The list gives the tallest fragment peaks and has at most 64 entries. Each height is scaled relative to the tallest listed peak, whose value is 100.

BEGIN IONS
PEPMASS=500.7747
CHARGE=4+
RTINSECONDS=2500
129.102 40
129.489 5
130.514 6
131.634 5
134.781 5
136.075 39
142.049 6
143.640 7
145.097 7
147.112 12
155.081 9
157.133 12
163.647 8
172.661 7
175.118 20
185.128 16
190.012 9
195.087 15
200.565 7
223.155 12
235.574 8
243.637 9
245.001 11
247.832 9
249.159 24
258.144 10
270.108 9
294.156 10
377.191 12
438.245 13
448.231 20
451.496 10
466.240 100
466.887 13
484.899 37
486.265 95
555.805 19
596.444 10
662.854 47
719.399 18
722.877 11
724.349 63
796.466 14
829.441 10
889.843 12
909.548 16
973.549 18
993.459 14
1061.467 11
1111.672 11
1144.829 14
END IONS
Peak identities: y1 at 175.118 | y4 at 486.265 | y4++ at 243.637 | y8 at 973.549 | y9++ at 555.805 | y11++ at 662.854 | y12++ at 719.399 | b2 at 195.087 | b3 at 294.156 | b5 at 466.240 | y7-CH4SO at 796.466 | y8-CH4SO at 909.548 | b4-H2O at 377.191 | b5-H2O at 448.231 | a5 at 438.245 | int GVT at 258.144
Peptide candidates: {"HGVTAPIDVHLM(ox)VKPVDR": 0.99}
Molecular formula: C88H146N26O25S | Cleavages seen: 9 of 17 | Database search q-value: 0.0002 | Protein: Ribulose-phosphate 3-epimerase (rpe, A0A2K8UCW4) | Organism: Candidatus Thiodictyon

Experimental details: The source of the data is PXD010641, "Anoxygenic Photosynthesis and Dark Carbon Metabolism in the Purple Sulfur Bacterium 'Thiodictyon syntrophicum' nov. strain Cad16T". Sample from Candidatus Thiodictyon syntrophicum str. Cad16. The peptides come from proteins digested with trypsin. The instrument was Q Exactive, and the fragmentation method was HCD.